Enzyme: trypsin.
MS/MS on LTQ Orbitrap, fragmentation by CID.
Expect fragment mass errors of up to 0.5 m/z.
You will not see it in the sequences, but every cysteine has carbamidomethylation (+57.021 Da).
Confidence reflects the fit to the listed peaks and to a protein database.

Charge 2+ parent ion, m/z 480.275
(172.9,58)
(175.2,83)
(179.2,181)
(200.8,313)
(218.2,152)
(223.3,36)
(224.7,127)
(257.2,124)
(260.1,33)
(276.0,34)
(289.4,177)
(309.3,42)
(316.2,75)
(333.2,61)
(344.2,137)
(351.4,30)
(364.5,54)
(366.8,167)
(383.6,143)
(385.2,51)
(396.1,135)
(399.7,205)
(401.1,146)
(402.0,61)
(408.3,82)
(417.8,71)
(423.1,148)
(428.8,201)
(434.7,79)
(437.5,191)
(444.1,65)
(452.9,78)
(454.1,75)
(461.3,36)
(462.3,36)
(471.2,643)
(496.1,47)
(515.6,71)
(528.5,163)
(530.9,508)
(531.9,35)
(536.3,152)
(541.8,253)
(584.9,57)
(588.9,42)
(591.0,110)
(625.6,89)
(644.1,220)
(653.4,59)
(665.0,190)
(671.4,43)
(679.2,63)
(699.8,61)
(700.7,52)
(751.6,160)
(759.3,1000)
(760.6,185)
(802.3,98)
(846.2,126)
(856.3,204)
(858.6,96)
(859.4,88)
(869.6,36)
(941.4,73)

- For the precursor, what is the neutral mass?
  It is 958.535 Da, since (m/z − 1.00728) × 2 gives that value.

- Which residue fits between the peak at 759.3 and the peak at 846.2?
  For a gap of 86.9, the match is serine (S), with residue mass 87.0.

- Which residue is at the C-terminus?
  K, lysine.

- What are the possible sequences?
  1. LSDLIEAAK, 99%

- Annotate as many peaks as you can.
    172.9 a2
  200.8 b2
  428.8 b4
  471.2 precursor-H2O²⁺
  530.9 y5
  531.9 y5 13C
  644.1 y6
  759.3 y7
  846.2 y8

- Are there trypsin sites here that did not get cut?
  The peptide contains none.

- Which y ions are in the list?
  y5, y6, y7 and y8.

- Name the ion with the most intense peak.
  m/z 759.3 corresponds to y7, i.e. the last 7 residues (DLIEAAK), charge 1+.